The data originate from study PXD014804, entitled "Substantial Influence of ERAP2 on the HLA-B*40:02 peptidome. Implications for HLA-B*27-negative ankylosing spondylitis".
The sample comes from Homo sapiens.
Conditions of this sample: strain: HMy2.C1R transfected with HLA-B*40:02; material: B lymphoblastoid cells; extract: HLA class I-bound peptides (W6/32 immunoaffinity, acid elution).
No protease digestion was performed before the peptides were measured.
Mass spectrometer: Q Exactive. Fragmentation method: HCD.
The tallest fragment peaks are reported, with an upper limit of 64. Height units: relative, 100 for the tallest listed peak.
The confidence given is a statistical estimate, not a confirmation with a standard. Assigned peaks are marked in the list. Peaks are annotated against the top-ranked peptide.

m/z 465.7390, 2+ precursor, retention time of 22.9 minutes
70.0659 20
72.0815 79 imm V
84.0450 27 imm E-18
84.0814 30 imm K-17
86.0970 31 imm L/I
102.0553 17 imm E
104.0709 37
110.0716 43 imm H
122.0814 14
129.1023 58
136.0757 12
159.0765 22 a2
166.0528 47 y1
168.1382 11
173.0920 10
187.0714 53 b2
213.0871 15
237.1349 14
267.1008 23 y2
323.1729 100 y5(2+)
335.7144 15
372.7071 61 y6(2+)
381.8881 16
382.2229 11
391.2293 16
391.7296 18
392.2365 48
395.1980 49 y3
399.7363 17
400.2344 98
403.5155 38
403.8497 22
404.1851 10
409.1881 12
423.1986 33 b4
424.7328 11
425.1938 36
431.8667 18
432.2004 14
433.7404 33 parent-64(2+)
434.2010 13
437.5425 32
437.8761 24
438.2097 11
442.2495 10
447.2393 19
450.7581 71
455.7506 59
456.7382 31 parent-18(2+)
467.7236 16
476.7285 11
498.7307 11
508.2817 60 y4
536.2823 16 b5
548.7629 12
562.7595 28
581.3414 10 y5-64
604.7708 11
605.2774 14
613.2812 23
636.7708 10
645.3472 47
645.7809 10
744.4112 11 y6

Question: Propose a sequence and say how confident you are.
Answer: GEVHIKTM[Oxidation]
Match confidence: 99%

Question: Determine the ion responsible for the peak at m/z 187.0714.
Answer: The m/z 187.0714 peak is b2, meaning the first 2 residues (GE), charge 1+.

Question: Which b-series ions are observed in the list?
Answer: b2, b4 and b5.

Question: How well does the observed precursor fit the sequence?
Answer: The calculated m/z is 465.7393, so the error is -0.7 ppm.